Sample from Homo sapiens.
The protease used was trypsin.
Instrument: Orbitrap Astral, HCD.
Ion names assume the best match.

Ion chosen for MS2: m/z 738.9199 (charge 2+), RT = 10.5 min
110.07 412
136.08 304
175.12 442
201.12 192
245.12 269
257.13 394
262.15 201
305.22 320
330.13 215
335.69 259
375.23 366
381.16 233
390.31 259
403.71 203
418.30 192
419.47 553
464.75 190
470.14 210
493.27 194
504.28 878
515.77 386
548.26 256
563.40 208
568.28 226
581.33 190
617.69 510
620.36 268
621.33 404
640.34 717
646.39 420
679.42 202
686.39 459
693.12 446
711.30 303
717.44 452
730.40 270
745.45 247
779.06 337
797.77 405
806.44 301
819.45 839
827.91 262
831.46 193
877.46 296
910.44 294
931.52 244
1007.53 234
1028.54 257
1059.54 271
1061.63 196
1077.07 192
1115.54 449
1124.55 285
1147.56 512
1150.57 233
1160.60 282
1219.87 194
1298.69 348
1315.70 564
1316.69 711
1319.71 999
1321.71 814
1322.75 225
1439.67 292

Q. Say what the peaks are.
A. 175.12: y1, 245.12: y2-NH3, 262.15: y2, 375.23: y3, 390.31: a1, 418.30: b1, 504.28: y4, 646.39: b3, 730.40: prec-NH3^2, 745.45: b4, 831.46: y7, 1059.54: y9

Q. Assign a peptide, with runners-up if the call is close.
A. [+304.2071]-LNNVLDELSR 0.99

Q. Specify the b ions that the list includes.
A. b1, b3 and b4.

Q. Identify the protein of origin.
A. Protein unc-13 homolog A (UNC13A, Q9UPW8), residues 1293 to 1302.